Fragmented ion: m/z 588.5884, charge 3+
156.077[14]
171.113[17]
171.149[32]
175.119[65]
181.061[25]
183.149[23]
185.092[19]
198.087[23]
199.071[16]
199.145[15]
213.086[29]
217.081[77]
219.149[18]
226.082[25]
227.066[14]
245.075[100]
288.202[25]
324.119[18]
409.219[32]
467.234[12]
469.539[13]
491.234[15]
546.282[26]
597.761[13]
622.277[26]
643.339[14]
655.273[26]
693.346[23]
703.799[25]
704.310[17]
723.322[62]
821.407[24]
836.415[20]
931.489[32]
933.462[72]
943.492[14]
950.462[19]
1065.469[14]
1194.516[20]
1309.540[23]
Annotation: {"175.119": "y1", "185.092": "internal-PD-CO", "213.086": "internal-PD", "217.081": "a2", "227.066": "b2-H2O", "245.075": "b2", "409.219": "y3", "469.539": "y11+++", "546.282": "y4", "597.761": "y9++", "655.273": "y10++", "693.346": "y5", "703.799": "y11++", "821.407": "y6", "1065.469": "y8", "1194.516": "y9", "1309.540": "y10"}
Hits:
  DELPDEDEQFHAYR: 0.99
Mass error: -0.0 ppm
Share of listed intensity explained: 49%
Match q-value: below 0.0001
Neutral mass: 1762.743 Da
Stretches of unproven order: D1-E2, D7-E8, A12-Y13
Probable second peptide in the scan: QDPLTMNMAR (2+, m/z 588.78): y5 622.277, y6 723.322, y7 836.415, y8 933.462

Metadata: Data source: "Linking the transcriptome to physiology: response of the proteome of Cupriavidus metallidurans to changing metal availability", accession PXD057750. The sample originates from Cupriavidus metallidurans CH34. Conditions of this sample: medium: Tris-buffered mineral salt medium with sodium gluconate. The digest was prepared with trypsin. For these measurements the instrument was Orbitrap Exploris 480 and fragmentation was done by HCD.